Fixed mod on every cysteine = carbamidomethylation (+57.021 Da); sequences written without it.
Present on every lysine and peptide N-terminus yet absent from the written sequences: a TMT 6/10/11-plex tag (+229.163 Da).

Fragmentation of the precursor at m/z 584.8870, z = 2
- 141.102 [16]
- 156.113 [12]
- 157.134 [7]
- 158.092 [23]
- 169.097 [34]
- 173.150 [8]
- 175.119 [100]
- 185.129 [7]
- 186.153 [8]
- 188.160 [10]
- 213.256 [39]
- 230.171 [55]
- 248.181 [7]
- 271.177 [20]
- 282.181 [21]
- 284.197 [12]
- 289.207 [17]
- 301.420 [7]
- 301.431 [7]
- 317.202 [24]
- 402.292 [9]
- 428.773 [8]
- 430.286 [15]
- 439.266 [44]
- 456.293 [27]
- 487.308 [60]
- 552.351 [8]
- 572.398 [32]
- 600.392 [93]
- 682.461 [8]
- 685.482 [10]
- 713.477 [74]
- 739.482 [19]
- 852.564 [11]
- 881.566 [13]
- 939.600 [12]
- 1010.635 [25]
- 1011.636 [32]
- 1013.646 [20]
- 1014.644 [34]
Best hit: SLGLLPALR, probability 0.99
Modifications: only the fixed ones | Formula: C51[13C]4H98N13[15N]O13 | Error: +4.5 ppm | Share of listed intensity explained: 77% | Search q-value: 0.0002 | Source protein: Phosphatidylinositol 4,5-bisphosphate 5-phosphatase A (Inpp5j, P59644) | Residues: 954-962 | Species: Mus musculus | Residues the ladder does not order: P6-A7
Peaks accounted for: y1 +R at 175.119, y4 +PAL at 456.293, y6 +LL at 682.461, y7 +G at 739.482, y8 +L at 852.564, b1 +S at 317.202, b2 +L at 430.286, b3 +G at 487.308, b4 +L at 600.392, b5 +L at 713.477, b7 +PA at 881.566, y1-NH3 at 158.092, y2-NH3 at 271.177, y4-NH3 at 439.266, y5-NH3 at 552.351, a1 at 289.207, a2 at 402.292, a4 at 572.398, a5 at 685.482, internal PA-CO at 141.102, internal AL-CO at 157.134, internal PA at 169.097, internal AL at 185.129, internal LPA at 282.181, internal LGL at 284.197, cleaved tag at 230.171

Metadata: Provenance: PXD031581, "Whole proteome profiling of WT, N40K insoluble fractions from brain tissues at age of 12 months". This one is from Mus musculus. Proteins were digested with trypsin. MS/MS on Q Exactive HF, fragmentation by HCD.